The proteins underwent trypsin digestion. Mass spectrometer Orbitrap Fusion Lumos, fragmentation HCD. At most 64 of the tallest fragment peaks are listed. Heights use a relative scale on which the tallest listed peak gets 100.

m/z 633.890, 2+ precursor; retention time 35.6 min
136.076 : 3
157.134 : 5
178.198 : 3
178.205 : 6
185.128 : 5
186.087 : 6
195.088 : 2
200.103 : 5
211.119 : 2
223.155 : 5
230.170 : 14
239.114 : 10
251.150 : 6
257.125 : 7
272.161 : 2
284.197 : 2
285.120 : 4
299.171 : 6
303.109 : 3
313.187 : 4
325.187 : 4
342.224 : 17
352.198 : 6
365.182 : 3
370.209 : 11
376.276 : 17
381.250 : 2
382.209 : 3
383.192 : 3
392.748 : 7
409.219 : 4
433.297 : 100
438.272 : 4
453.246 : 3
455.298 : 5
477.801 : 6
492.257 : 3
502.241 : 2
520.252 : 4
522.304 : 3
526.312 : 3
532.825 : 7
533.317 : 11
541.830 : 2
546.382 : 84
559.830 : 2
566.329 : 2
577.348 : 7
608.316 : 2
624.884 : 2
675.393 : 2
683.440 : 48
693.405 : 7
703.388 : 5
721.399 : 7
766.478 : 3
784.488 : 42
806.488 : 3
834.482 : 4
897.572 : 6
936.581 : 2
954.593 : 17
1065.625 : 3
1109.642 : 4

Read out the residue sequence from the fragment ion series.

Converting the precursor at m/z 633.890 (2+) to neutral mass gives 1265.765 Da.

y series | from C-terminus | start H2O + H+ (19.018):
y1 376.276: +357.258 = K(+229.16)
y2 433.297: +57.021 = G
y3 546.382: +113.085 = L/I
y4 683.440: +137.058 = H
y5 784.488: +101.048 = T
y6 897.572: +113.084 = L/I
y7 954.593: +57.021 = G
Last y ion to whole peptide (MH+): 312.18 = a gap of unknown composition

b series (read from the N-terminus; start 1.007, a proton):
b2 185.128: +184.121 = a gap consistent with A + L/I
b3 313.187: +128.059 = Q
b4 370.209: +57.022 = G
b? 721.399: +351.190 = a gap of unknown composition
b? 834.482: +113.083 = L/I
The whole peptide (MH+ - H2O) lies 414.28 above the last b ion, matching a gap consistent with G + K(+229.16)

What the steps support is (184.121 Da)QGLTHLGK(+229.16); they leave the rest open. L stands for leucine or isoleucine, which have the same mass.

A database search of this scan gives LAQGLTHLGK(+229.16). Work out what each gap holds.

LA accounts for the 184.121 gap (calc. 184.121).
The peptide's calculated mass is 1265.766 Da.

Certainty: 0.99
Annotation: 157.134 -> a2, 185.128 -> b2, 186.087 -> int QG, 200.103 -> int AQ, 211.119 -> int TH-CO, 223.155 -> int HL-CO, 230.170 -> cleaved tag, 239.114 -> int TH, 251.150 -> int HL, 257.125 -> int AQG, 272.161 -> int GLT, 299.171 -> int QGL, 313.187 -> b3, 352.198 -> b4-H2O, 370.209 -> b4, 376.276 -> y1, 392.748 -> y5 2+, 409.219 -> int GLTH, 433.297 -> y2, 477.801 -> y7 2+, 532.825 -> y8-H2O 2+, 533.317 -> y8-NH3 2+, 541.830 -> y8 2+, 546.382 -> y3, 566.329 -> b6-H2O, 577.348 -> y9 2+, 624.884 -> p-H2O 2+, 683.440 -> y4, 693.405 -> a7, 703.388 -> b7-H2O, 721.399 -> b7, 766.478 -> y5-H2O, 784.488 -> y5, 806.488 -> a8, 834.482 -> b8, 897.572 -> y6, 936.581 -> y7-H2O, 954.593 -> y7, 1065.625 -> y8-NH3